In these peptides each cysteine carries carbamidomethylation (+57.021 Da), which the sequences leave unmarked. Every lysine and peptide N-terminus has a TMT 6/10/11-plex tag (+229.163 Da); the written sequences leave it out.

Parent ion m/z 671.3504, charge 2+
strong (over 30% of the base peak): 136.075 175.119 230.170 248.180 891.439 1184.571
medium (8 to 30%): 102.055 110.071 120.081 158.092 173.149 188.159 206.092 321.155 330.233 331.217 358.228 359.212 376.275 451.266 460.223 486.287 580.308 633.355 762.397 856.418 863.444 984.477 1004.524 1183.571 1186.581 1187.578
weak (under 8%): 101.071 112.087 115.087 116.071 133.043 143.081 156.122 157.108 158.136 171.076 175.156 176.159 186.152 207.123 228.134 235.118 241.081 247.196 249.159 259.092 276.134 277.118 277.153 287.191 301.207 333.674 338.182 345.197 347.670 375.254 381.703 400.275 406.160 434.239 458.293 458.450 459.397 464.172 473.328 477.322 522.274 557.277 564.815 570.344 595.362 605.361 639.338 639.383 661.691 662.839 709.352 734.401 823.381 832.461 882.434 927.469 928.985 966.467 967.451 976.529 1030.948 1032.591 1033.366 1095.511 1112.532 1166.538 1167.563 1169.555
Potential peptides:
  QQFEELYR	0.99
Formula: C58[13C]4H93N14[15N]O18 | Monoisotopic mass: 1340.6928 Da | Share of listed intensity explained: 55% | Bonds covered: 7 of 7 | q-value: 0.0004 | Protein: Nucleoporin NUP188 (Nup188, Q6ZQH8)
Fragment assignments: 101.071 [immonium Q], 102.055 [immonium E], 112.087 [immonium R-NH3], 120.081 [immonium F], 136.075 [immonium Y], 157.108 [y1-H2O], 158.092 [y1-NH3], 175.119 [y1], 230.170 [whole tag], 321.155 [y2-NH3], 330.233 [a1], 338.182 [y2], 358.228 [b1], 406.160 [int(FEE)], 434.239 [y3-NH3], 451.266 [y3], 458.293 [a2], 486.287 [b2], 580.308 [y4], 605.361 [a3], 633.355 [b3], 662.839 [prec-NH3²⁺], 709.352 [y5], 734.401 [a4], 762.397 [b4], 856.418 [y6], 863.444 [a5], 891.439 [b5], 966.467 [y7-H2O], 967.451 [y7-NH3], 976.529 [a6], 984.477 [y7], 1004.524 [b6]

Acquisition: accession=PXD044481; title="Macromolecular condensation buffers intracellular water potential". The sample was prepared from Mus musculus. Sample details: material: primary lung fibroblasts; tmt channels: control, hypoosmotic, hyperosmotic, low temperature, high temperature (duplicates) mixed in one run. Peptides were generated by digestion with trypsin. Spectra from Q Exactive, fragmentation method HCD.